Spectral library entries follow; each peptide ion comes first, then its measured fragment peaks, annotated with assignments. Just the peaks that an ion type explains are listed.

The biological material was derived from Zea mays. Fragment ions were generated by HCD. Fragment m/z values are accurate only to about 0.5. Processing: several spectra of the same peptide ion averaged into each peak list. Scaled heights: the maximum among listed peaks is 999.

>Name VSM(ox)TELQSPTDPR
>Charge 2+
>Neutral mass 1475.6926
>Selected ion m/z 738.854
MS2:
175.16 ... 94 [y1]
254.09 ... 37 [y2-H2O]
272.11 ... 999 [y2]
316.09 ... 35 [b3-H2O]
417.16 ... 52 [b4-H2O]
536.19 ... 64 [a5]
546.20 ... 63 [b5-H2O]
564.19 ... 40 [b5]
585.25 ... 110 [y5]
586.45 ... 37 [y5 isotope]
672.31 ... 192 [y6]
673.33 ... 65 [y6 isotope]
677.40 ... 37 [b6]
800.32 ... 124 [y7]
801.32 ... 49 [y7 isotope]
913.40 ... 125 [y8]
914.36 ... 64 [y8 isotope]
989.45 ... 40 [b9]
1042.46 ... 66 [y9]
1143.52 ... 59 [y10]
Probability: 99%

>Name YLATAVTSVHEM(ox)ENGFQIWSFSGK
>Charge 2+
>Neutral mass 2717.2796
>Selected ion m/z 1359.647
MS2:
129.16 ... 200 [y1-H2O]
159.06 ... 228 [immonium W]
186.08 ... 192 [y2-H2O]
249.11 ... 317 [a2]
277.16 ... 307 [b2]
291.22 ... 590 [y3]
348.21 ... 191 [b3]
431.13 ... 353 [b4-H2O]
438.26 ... 464 [y4]
439.23 ... 176 [y4 isotope]
520.23 ... 222 [b5]
525.27 ... 999 [y5]
526.30 ... 208 [y5 isotope]
619.46 ... 211 [b6]
702.32 ... 166 [b7-H2O]
711.31 ... 845 [y6]
712.33 ... 180 [y6 isotope]
824.37 ... 241 [y7]
952.52 ... 392 [y8]
1172.59 ... 171 [b11]
1350.78 ... 225 [p-H2O^2]
Probability: 99%

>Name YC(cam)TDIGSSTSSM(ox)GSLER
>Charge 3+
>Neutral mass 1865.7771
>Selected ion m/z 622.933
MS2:
136.10 ... 999 [immonium Y]
175.11 ... 666 [y1]
324.14 ... 386 [b2]
417.20 ... 195 [y3]
442.78 ... 377 [b8^2]
504.34 ... 313 [y4]
540.27 ... 337 [b4]
561.35 ... 972 [y5]
653.33 ... 198 [b5]
708.44 ... 397 [y6]
795.42 ... 430 [y7]
796.57 ... 178 [y7 isotope]
882.43 ... 520 [y8]
Probability: 99%

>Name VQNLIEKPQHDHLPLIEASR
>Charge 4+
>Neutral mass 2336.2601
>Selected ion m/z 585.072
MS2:
175.09 ... 139 [y1]
211.10 ... 415 [b2-NH3]
228.06 ... 510 [b2]
245.07 ... 62 [y2-NH3]
333.06 ... 176 [y3]
342.10 ... 149 [b3]
575.29 ... 415 [y5]
644.41 ... 88 [y11^2]
688.29 ... 217 [y6]
689.27 ... 117 [y6 isotope]
720.38 ... 142 [b12^2]
756.97 ... 389 [y13^2]
785.42 ... 999 [y7]
786.41 ... 399 [y7 isotope]
885.54 ... 215 [y15^2]
Probability: 99%